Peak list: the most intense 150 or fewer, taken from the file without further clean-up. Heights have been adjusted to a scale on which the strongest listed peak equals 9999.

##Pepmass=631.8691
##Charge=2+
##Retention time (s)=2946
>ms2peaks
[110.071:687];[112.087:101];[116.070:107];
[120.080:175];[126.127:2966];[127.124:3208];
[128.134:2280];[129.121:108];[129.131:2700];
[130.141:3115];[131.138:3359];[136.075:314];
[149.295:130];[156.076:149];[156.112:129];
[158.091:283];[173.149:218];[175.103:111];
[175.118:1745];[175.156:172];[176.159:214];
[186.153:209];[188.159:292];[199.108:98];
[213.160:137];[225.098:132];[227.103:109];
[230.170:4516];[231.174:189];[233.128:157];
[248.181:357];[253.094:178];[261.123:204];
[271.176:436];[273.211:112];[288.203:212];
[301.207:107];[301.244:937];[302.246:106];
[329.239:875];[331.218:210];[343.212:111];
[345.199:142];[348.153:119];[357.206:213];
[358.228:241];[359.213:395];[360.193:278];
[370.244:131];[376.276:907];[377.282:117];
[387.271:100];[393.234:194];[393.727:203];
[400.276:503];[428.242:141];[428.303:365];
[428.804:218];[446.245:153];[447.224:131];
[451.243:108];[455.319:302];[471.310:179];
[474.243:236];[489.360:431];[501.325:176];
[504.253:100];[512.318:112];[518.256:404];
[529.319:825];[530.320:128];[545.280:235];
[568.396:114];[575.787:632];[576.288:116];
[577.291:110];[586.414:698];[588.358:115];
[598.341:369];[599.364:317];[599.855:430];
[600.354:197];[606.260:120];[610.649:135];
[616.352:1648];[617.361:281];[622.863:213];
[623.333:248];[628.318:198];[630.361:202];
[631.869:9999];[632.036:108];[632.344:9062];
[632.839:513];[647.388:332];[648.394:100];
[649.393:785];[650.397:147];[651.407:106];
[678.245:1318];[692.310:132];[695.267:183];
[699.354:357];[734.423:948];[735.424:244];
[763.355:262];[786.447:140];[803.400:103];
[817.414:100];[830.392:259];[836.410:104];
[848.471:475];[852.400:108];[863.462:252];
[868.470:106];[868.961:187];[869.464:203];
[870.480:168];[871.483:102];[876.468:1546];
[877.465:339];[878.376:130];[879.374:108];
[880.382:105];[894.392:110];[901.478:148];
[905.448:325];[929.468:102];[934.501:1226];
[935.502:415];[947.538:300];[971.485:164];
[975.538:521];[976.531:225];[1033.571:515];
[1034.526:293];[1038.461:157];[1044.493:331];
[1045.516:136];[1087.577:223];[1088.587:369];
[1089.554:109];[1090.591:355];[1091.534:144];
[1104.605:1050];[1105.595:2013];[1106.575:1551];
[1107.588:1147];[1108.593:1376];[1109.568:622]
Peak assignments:
precursor^2+: 631.869
whole tag: 230.170
tag reporter: 131.138
tag reporter: 127.124
tag reporter: 130.141
tag reporter: 126.127
tag reporter: 129.131
tag reporter: 128.134
y1: 175.118
b4: 616.352
b6: 876.468
y8: 934.501
y6: 734.423
a1: 301.244
b1: 329.239
b3: 529.319
b7: 975.538
b2: 400.276
a6: 848.471
y2-17: 271.176
y8 M+1: 935.502
b4-18: 598.341
b6 M+1: 877.465
y5: 647.388
immonium Y: 136.075
a7: 947.538
y1-17: 158.091
b4 M+1: 617.361
int. PYV: 360.193
y7: 863.462
y6 M+1: 735.424
precursor-18^2+: 622.863
y2: 288.203
whole tag M+1: 231.174
a3: 501.325
int. SPYV: 447.224
y3-17: 370.244
b3 M+1: 530.320
int. SPY: 348.153
a4: 588.358
a1 M+1: 302.246
immonium R-17: 112.087
y5 M+1: 648.394
y3: 387.271
Peptide call: (tmt)-VAESPYVLR
ID confidence: 0.99
Monoisotopic mass: 1261.7233 Da | Matched intensity: 55% | From protein: Protein O-glucosyltransferase 2 (Poglut2, Q9JHP7) | Position in protein: 121-129 | Termini: one end was not made by the enzyme | Order taken from the database: P5-Y6

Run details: Organisms in this study: Homo sapiens and Mus musculus. The sample: method: TMT isobaric labelling, high pH reversed-phase fractionation, nanoLC-MS/MS DDA; fraction: fraction 10. The proteins had been digested by trypsin. Precursor fragmentation: HCD.